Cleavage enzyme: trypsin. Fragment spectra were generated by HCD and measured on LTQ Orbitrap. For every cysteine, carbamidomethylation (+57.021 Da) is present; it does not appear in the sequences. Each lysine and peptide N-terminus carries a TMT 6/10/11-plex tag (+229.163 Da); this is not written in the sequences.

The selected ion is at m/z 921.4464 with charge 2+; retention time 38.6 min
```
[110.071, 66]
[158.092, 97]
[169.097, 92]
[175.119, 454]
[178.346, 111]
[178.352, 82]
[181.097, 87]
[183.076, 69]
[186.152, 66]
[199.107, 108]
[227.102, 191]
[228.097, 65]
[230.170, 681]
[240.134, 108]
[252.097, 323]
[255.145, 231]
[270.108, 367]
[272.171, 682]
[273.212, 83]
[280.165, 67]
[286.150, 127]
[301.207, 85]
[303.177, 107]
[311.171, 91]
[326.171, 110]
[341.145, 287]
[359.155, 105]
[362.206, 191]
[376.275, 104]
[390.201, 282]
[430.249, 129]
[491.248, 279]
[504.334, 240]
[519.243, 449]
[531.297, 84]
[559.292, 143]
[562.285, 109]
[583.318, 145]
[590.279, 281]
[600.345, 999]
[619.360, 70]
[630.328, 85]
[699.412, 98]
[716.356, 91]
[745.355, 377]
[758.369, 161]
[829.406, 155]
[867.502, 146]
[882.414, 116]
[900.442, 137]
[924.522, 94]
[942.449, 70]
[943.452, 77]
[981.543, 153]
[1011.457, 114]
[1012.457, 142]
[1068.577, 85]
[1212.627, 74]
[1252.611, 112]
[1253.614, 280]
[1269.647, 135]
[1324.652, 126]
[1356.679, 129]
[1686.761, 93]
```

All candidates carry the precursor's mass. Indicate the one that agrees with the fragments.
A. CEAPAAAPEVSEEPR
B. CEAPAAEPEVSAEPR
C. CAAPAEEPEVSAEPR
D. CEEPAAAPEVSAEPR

Choice A (CEAPAAAPEVSEEPR). The number of matched b and y ions is 11 for A, 9 for B, 5 for C and 5 for D.

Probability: 0.99
Annotated peaks: 175.119 is y1; 272.171 is y2; 716.356 is y6; 942.449 is y8; 1252.611 is y12; 390.201 is b1; 519.243 is b2; 590.279 is b3; 758.369 is b5; 829.406 is b6; 900.442 is b7; 158.092 is y1-NH3; 255.145 is y2-NH3; 362.206 is a1; 491.248 is a2; 562.285 is a3; 240.134 is int. APA; 311.171 is int. APAA; 326.171 is int. PEV; 230.170 is tag ion; 943.452 is y8 13C